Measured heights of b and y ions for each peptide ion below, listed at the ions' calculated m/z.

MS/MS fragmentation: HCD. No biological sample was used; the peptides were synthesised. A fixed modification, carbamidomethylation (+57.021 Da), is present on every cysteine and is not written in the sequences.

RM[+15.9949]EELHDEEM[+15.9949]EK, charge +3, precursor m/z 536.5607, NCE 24
147.113:10 y1
276.155:3 y2
406.690:60 b6(2+)
423.191:3 y3
433.186:4 b3
464.203:33 b7(2+)
467.185:41 y7(2+)
523.727:100 y8(2+)
528.724:11 b8(2+)
552.233:7 y4
562.229:67 b4
588.248:7 y9(2+)
593.246:16 b9(2+)
666.763:11 b10(2+)
675.313:38 b5
681.276:19 y5
731.285:31 b11(2+)
796.303:56 y6
933.362:4 y7

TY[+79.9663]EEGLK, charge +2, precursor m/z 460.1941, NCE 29
147.113:100 y1
260.197:11 y2
317.218:30 y3
345.085:32 b2
446.261:15 y4
474.127:13 b3
575.304:48 y5
660.191:8 b5
818.333:54 y6

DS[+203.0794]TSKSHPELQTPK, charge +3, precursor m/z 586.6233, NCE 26
244.166:78 y2
345.213:17 y3
406.729:63 y7(2+)
582.822:12 y10(2+)
626.338:33 y11(2+)
676.862:31 y12(2+)
812.451:100 y7
949.510:30 y8
1036.542:57 y9

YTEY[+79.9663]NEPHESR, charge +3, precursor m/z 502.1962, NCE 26
175.119:9 y1
262.151:15 y2
264.630:1 y4(2+)
265.118:21 b2
313.156:31 y5(2+)
391.194:10 y3
434.699:5 y7(2+)
528.253:8 y4
556.214:36 y8(2+)
620.735:73 y9(2+)
625.305:53 y5
671.259:100 y10(2+)
754.348:3 y6
868.391:7 y7
1111.420:6 y8

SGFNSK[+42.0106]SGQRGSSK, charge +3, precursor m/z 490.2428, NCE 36
145.061:22 b2
147.113:17 y1
234.145:13 y2
292.129:8 b3
321.177:3 y3
360.193:6 y7(2+)
378.198:8 y4
403.709:24 y8(2+)
406.172:3 b4
488.762:33 y9(2+)
493.204:1 b5
532.278:67 y10(2+)
534.299:6 y5
589.300:59 y11(2+)
662.358:4 y6
662.834:11 y12(2+)
691.345:8 y13(2+)
719.379:34 y7
806.411:100 y8
976.517:16 y9
1063.549:12 y10
1177.592:3 y11

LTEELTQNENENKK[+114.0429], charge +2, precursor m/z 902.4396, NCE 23
215.139:10 b2
261.156:50 y1
344.182:9 b3
389.251:24 y2
473.224:48 b4
503.294:30 y3
586.308:40 b5
632.336:19 y4
666.331:10 y10(2+)
687.356:21 b6
730.852:25 y11(2+)
746.379:42 y5
795.374:54 y12(2+)
815.415:21 b7
845.898:56 y13(2+)
875.422:26 y6
929.457:9 b8
989.465:75 y7
1058.500:20 b9
1117.523:49 y8
1172.543:6 b10
1218.571:100 y9
1301.586:14 b11
1331.655:30 y10
1415.629:8 b12
1460.698:6 y11
1543.724:19 b13

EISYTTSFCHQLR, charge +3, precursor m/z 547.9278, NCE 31
175.119:14 y1
243.134:12 b2
277.164:2 y4(2+)
288.203:11 y2
330.166:2 b3
357.179:7 y5(2+)
416.262:16 y3
430.713:16 y6(2+)
474.229:41 y7(2+)
524.753:55 y8(2+)
553.320:27 y4
575.277:100 y9(2+)
656.809:21 y10(2+)
700.325:47 y11(2+)
713.351:32 y5
860.420:23 y6
947.452:37 y7
1048.499:20 y8
1149.547:14 y9